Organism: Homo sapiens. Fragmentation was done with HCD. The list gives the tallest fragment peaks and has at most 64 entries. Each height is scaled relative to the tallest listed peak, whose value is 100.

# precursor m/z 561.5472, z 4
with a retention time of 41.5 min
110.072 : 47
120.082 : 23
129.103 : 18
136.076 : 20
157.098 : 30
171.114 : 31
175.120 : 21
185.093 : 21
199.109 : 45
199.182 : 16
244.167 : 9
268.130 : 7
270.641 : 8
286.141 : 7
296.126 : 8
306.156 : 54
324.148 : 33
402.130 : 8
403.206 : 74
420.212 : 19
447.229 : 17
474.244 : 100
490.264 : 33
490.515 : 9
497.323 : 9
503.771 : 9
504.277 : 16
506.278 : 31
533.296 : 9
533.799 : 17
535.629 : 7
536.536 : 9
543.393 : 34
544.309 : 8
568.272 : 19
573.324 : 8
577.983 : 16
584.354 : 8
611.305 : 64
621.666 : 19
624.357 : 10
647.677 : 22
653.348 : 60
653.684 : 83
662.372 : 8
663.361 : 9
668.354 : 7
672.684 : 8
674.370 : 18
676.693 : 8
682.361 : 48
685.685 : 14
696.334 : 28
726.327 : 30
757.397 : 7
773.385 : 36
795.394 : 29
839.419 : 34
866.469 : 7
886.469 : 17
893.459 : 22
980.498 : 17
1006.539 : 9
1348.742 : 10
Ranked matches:
* TPSPEQLRPGDLILDHAGGNR | firm, 99%
Mods: none; Formula: C95H155N31O32; Protein: Uracil phosphoribosyltransferase homolog (UPRT, Q96BW1); Protein positions: 23-43; Precursor neutral mass: 2242.160 Da; Order not shown by the fragments: T1-P2, P4-E5, Q6-P9, G10-D11, G18-N20
Matched peaks:
- 110.072: imm H
- 157.098: internal PS-CO
- 171.114: a2
- 175.120: y1
- 185.093: internal PS
- 199.109: b2
- 268.130: b3-H2O
- 286.141: b3
- 306.156: y6^2+
- 403.206: y4
- 420.212: y8^2+
- 474.244: y5
- 490.264: y18^4+
- 490.515: y18^4+ iso1
- 503.771: b9^2+
- 533.296: y10^2+
- 577.983: y16^3+
- 611.305: y6
- 653.348: y18^3+
- 653.684: y18^3+ iso1
- 682.361: y19^3+
- 726.327: y7
- 839.419: y8
- 866.469: y16^2+
- 1006.539: b9